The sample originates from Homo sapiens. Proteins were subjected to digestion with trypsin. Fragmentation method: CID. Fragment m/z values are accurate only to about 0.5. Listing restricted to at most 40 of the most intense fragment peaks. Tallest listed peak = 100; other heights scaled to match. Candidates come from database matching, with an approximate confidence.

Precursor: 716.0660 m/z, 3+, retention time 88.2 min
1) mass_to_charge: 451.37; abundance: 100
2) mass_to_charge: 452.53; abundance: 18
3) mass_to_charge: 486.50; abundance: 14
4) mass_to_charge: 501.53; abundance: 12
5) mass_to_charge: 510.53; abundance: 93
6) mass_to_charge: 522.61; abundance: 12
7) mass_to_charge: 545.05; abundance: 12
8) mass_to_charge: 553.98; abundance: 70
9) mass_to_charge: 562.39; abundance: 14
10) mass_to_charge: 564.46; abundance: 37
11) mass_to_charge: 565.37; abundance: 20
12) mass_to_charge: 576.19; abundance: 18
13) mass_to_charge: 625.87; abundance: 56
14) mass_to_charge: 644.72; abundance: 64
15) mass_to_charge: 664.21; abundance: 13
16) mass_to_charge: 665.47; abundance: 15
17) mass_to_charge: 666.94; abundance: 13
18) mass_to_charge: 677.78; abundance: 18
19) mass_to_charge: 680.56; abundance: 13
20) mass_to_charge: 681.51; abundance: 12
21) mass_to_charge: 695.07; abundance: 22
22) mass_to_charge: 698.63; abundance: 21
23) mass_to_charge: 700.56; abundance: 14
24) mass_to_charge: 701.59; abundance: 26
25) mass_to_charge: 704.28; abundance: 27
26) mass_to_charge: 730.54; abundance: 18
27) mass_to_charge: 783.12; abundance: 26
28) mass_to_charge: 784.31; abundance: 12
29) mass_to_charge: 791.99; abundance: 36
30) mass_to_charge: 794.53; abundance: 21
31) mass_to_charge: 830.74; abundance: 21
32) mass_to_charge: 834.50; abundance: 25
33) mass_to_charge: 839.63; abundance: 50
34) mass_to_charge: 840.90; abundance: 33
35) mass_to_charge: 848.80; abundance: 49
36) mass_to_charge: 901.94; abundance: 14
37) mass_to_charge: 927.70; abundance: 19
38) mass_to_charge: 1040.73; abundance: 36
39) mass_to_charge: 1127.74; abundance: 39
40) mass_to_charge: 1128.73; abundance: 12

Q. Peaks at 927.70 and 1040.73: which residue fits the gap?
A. The residue matching the gap of 113.03 is leucine or isoleucine (L/I), residue mass 113.08.

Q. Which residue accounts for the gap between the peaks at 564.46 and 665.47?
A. Gap of 101.01 observed, consistent with residue mass 101.05 for threonine (T).

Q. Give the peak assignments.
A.
451.37 y1
564.46 y2
665.47 y3
794.53 y4
510.53 y6^2+
553.98 y7^2+
666.94 y9^2+
927.70 b8
1040.73 b9
1127.74 b10
791.99 b14^2+
848.80 b15^2+
783.12 b14-H2O^2+
839.63 b15-H2O^2+
452.53 y1 isotope
1128.73 b10 isotope

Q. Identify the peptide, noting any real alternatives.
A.
* FHEALESILSPQETLK[TMTpro] - 0.99

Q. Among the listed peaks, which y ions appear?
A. y1, y2, y3, y4, y6, y7 and y9.

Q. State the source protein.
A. Mitochondrial genome maintenance exonuclease 1 (MGME1, Q9BQP7), residues 179 to 194.

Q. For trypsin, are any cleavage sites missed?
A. Zero.

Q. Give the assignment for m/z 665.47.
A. Ion y3 is the peak at m/z 665.47: the last 3 residues (TLK), charge 1+.